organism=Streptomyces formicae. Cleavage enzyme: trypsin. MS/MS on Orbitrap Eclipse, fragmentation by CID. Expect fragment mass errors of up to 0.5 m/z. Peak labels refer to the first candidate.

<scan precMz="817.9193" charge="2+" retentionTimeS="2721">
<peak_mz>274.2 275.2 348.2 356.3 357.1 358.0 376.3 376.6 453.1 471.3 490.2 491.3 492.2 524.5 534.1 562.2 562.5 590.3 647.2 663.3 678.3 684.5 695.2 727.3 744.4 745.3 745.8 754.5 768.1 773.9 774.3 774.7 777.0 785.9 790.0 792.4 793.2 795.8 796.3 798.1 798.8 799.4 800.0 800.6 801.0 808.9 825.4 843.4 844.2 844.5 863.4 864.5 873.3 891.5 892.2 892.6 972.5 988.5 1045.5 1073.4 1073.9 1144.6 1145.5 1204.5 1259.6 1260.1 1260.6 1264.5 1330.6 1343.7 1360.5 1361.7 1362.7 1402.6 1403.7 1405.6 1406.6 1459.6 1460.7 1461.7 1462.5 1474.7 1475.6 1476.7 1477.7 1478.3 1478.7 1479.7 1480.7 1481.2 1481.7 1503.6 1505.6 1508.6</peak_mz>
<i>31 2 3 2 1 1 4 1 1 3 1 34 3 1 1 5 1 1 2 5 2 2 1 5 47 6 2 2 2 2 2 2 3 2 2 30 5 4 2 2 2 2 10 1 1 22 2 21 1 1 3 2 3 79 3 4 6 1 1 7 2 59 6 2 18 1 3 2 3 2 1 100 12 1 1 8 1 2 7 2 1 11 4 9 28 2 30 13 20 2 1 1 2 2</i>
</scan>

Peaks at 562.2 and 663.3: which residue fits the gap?
Taking the difference yields 101.1, in agreement with threonine (T), residue mass 101.0.

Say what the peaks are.
274.2 y2 +VR, 744.4 y8, 843.4 y9 +V, 972.5 y10 +E, 1073.4 y11 +T, 1144.6 y12 +A, 1259.6 y13 +D, 376.3 b1 +[+304.2071]-A, 491.3 b2 +D, 562.2 b3 +A, 663.3 b4 +T, 792.4 b5 +E, 891.5 b6 +V, 1361.7 b12, 1460.7 b13 +V, 727.3 y8-NH3, 873.3 b6-H2O, 1343.7 b12-H2O, 348.2 a1, 863.4 a6, 808.9 precursor-H2O 2+, 492.2 b2 13C, 745.3 y8 13C, 793.2 b5 13C, 844.2 y9 13C, 1145.5 y12 13C, 1362.7 b12 13C, 1461.7 b13 13C

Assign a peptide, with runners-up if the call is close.
[+304.2071]-ADATEVPGGSGDVR, probability 99%

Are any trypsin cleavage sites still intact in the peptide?
Missed cleavages: none.